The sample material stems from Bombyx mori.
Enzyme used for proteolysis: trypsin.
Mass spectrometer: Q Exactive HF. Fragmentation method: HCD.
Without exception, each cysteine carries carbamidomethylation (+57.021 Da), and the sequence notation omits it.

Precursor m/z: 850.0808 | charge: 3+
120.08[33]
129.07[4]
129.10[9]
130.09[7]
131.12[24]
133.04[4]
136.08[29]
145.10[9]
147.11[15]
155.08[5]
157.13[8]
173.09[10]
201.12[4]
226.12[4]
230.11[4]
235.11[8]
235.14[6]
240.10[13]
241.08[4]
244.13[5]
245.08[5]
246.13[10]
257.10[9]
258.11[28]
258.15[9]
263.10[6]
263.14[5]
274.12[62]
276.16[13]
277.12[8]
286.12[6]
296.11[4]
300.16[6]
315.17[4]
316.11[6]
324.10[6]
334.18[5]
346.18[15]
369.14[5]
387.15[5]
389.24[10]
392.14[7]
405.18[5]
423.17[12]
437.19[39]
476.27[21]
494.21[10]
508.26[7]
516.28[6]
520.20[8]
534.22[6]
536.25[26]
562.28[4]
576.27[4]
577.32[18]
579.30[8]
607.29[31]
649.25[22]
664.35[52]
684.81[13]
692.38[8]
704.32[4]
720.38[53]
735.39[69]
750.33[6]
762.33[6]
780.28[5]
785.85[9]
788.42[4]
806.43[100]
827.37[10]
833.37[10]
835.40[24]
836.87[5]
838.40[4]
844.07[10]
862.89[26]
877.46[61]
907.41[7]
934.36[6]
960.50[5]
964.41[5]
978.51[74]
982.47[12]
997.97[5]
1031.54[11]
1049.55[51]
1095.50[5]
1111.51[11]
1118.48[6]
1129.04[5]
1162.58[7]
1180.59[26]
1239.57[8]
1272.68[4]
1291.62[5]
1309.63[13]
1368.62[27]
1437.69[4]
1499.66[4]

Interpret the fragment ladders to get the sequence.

From precursor m/z 850.0808 and charge 3+, the neutral mass comes to 2547.221 Da.

y series, C-terminal end first, starting from the mass of water plus a proton (19.018):
y1 147.11: +128.09 = K
y2 276.16: +129.05 = E
y3 389.24: +113.08 = L/I
y4 476.27: +87.03 = S
y5 577.32: +101.05 = T
y6 664.35: +87.03 = S
y7 735.39: +71.04 = A
y8 806.43: +71.04 = A
y9 877.46: +71.03 = A
y10 978.51: +101.05 = T
y11 1049.55: +71.04 = A
y12 1180.59: +131.04 = M
y13 1309.63: +129.04 = E
y14 1437.69: +128.06 = Q
The gap from the last y ion to the whole peptide (MH+) is 1110.54, which corresponds to a stretch that the mass alone does not identify

The b ladder begins at 1.007 (a proton) and is read from the N-terminus:
b2 274.12: +273.11 = maybe C(+57.02) + L/I, or S + W; order not shown
b3 437.19: +163.07 = Y
b4 536.25: +99.06 = V
b5 607.29: +71.04 = A
b6 720.38: +113.09 = L/I
b7 835.40: +115.02 = D
b8 982.47: +147.07 = F
b9 1111.51: +129.04 = E
b10 1239.57: +128.06 = Q
b11 1368.62: +129.05 = E
b12 1499.66: +131.04 = M

Reading, N- to C-terminus: [273.11 Da]YVALDFEQEMATAAASTSLEK (unresolved stretches are given as masses). Each L may be isoleucine.

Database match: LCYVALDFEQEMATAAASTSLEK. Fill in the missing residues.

The gap of 273.11 is LC[Carbamidomethyl], calculated 273.115.
Whole peptide: calculated 2547.187 Da, measured 2547.221.

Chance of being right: 99%
Peak identities:
120.08,imm(F)
129.10,y1-H2O
130.09,y1-NH3
133.04,imm(C(cam))
136.08,imm(Y)
145.10,int AT-CO
147.11,y1
155.08,int AT-H2O
173.09,int AT
201.12,int SL
226.12,int ATA-H2O
230.11,int AAS
235.11,int DF-CO
235.14,int YV-CO
240.10,int EQ-H2O
244.13,int ATA
246.13,a2
258.11,int EQ
258.15,y2-H2O
263.10,int DF
263.14,int YV
274.12,b2
276.16,y2
277.12,int FE
296.11,int CY-CO
300.16,int ALD
315.17,int ATAA
324.10,int CY
334.18,int YVA
369.14,int EQE-H2O
387.15,int EQE
389.24,y3
392.14,int DFE
405.18,int FEQ
423.17,int CYV
437.19,b3
476.27,y4
494.21,int CYVA
508.26,a4
520.20,int DFEQ
534.22,int FEQE
536.25,b4
577.32,y5
579.30,a5
607.29,b5
664.35,y6
692.38,a6
720.38,b6
735.39,y7
788.42,y8-H2O
806.43,y8
835.40,b7
844.07,prec-H2O³⁺
877.46,y9
960.50,y10-H2O
978.51,y10
982.47,b8
997.97,y19-H2O²⁺
1031.54,y11-H2O
1049.55,y11
1111.51,b9
1129.04,y21-H2O²⁺
1162.58,y12-H2O
1180.59,y12
1239.57,b10
1291.62,y13-H2O
1309.63,y13
1368.62,b11
1437.69,y14
1499.66,b12